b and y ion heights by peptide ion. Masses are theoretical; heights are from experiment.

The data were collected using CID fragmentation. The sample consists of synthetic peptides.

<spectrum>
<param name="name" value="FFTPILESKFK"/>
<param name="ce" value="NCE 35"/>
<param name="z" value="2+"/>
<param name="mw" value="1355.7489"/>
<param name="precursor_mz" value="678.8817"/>
<masses>961.5717 531.8134 1062.6194 396.1918 481.2895 295.1441 751.4349 1063.5823 509.3082 638.3508 605.3475 864.5189 294.1812 1210.6506 432.7631 606.3286 719.4127 848.4553</masses>
<heights>999 679 270 210 210 180 170 160 110 110 70 70 60 30 20 20 20 20</heights>
<annotation>"y8" "y9++" "y9" "b3" "y8++" "b2" "y6" "b9" "y4" "y5" "y10++" "y7" "y2" "b10" "y7++" "b5" "b6" "b7"</annotation>
</spectrum>

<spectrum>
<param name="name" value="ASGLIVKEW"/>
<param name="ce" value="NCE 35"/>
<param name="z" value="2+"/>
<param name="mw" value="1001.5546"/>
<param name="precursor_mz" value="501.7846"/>
<masses>561.3031 674.3872 442.2660 329.1819 462.2347 798.4720 541.3344 844.4927 205.0972 669.4294 422.7500 216.0979 334.1397 159.0764 466.2660 787.4713 337.6972 399.7396</masses>
<heights>999 849 659 370 330 300 220 170 130 80 60 50 50 40 40 40 20 20</heights>
<annotation>"y4" "y5" "b5" "b4" "y3" "b8" "b6" "y7" "y1" "b7" "y7++" "b3" "y2" "b2" "y8++" "y6" "y5++" "b8++"</annotation>
</spectrum>

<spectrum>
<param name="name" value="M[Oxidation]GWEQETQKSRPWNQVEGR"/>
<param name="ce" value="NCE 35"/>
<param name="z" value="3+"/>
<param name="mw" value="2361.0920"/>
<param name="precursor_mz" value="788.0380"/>
<masses>986.4852 921.9639 857.9346 614.8127 1065.9867 678.8602 689.3145 742.8895 777.2872 985.4850 1079.5249 1108.0356 391.1435 571.2967 520.1860 702.3529 793.4133 648.2446 737.8408 888.4323</masses>
<heights>999 782 391 348 304 217 174 174 174 174 174 174 130 130 87 87 87 43 43 43</heights>
<annotation>"y16++" "y15++" "y14++" "y10++" "b17++" "y11++" "b11++" "y12++" "b6" "y8" "y17++" "y18++" "b3" "y9++" "b4" "y6" "y13++" "b5" "b12++" "y7"</annotation>
</spectrum>

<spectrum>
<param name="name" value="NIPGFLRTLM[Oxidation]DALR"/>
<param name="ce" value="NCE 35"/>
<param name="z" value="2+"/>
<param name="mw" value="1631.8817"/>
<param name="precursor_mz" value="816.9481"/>
<masses>359.2401 1274.6561 703.3846 798.4621 1458.7773 673.3503 759.9267 474.2671 654.8583 734.3865 835.4342 1345.6932 529.2769 621.3025 729.8923 1012.5938 1159.6293 325.1870 626.3475 642.3610 899.5098 288.2030 506.8005 1405.7621</masses>
<heights>999 709 270 220 120 100 90 50 40 40 40 40 30 30 30 30 30 20 20 20 20 10 10 10</heights>
<annotation>"y3" "b11" "y12++" "b7" "b13" "b12++" "y13++" "y4" "y11++" "y6" "y7" "b12" "b5" "y5" "b13++" "b9" "b10" "b3" "y10++" "b6" "b8" "y2" "b9++" "y12"</annotation>
</spectrum>

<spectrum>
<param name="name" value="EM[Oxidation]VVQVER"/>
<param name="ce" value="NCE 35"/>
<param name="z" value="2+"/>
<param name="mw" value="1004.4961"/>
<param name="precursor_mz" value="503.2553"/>
<masses>531.2885 403.2299 630.3569 304.1616 729.4254 175.1190 702.3491 277.0853 376.1537 475.2221 365.2163 831.3917 438.7340</masses>
<heights>999 490 390 330 230 70 70 50 40 40 20 20 10</heights>
<annotation>"y4" "y3" "y5" "y2" "y6" "y1" "b6" "b2" "b3" "b4" "y6++" "b7" "y7++"</annotation>
</spectrum>

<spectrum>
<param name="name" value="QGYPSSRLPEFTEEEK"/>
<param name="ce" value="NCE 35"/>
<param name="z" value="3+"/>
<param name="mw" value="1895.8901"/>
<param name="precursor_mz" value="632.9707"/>
<masses>774.8807 856.4123 726.3542 776.3686 504.7296 349.1506 1008.4520 682.8383 811.3783 782.3567 276.1554 884.9230 534.2406 391.6820 405.1980 445.2299 911.3993 558.2776 561.2717 875.8996</masses>
<heights>999 330 160 150 140 120 120 90 80 60 50 40 30 20 20 20 20 10 10 10</heights>
<annotation>"y13++" "y14++" "y12++" "b7" "y8++" "b3" "y8" "y11++" "b14++" "y6" "y2" "y15++" "y4" "y6++" "y3" "b8++" "y7" "b10++" "y9++" "b15++"</annotation>
</spectrum>

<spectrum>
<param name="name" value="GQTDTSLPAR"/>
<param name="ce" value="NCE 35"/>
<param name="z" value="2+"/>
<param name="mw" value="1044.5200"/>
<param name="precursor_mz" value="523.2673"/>
<masses>343.2088 860.4472 703.3257 759.3995 186.0873 456.2929 543.3250 644.3726 503.2096 590.2416 287.1350 402.1619</masses>
<heights>999 666 500 250 208 208 208 166 125 125 83 83</heights>
<annotation>"y3" "y8" "b7" "y7" "b2" "y4" "y5" "y6" "b5" "b6" "b3" "b4"</annotation>
</spectrum>